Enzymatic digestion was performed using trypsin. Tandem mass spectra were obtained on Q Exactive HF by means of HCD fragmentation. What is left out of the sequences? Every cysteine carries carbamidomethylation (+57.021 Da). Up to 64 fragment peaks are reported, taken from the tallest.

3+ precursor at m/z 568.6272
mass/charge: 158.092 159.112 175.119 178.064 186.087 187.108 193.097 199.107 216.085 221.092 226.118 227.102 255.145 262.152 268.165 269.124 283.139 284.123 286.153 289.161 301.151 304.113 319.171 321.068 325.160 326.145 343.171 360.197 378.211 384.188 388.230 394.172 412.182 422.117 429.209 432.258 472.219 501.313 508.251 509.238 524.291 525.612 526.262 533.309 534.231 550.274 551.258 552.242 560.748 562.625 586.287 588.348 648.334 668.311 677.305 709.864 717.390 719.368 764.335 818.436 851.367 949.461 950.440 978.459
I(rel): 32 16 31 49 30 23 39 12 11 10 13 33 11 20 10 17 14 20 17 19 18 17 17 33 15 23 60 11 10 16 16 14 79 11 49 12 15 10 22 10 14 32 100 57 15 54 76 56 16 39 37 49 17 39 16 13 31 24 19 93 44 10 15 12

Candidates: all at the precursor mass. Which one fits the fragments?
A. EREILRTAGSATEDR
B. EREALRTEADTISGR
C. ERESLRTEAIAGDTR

Option B. For the b and y ions, the match counts are 3 for A, 11 for B and 3 for C.

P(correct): 0.99
Peaks accounted for: 175.119 y1 | 319.171 y3 | 432.258 y4 | 533.309 y5 | 648.334 y6 | 719.368 y7 | 949.461 y9 | 709.864 y13++ | 525.612 y14+++ | 286.153 b2 | 378.211 b6++ | 586.287 b10++ | 158.092 y1-NH3 | 269.124 b2-NH3 | 562.625 prec-H2O+++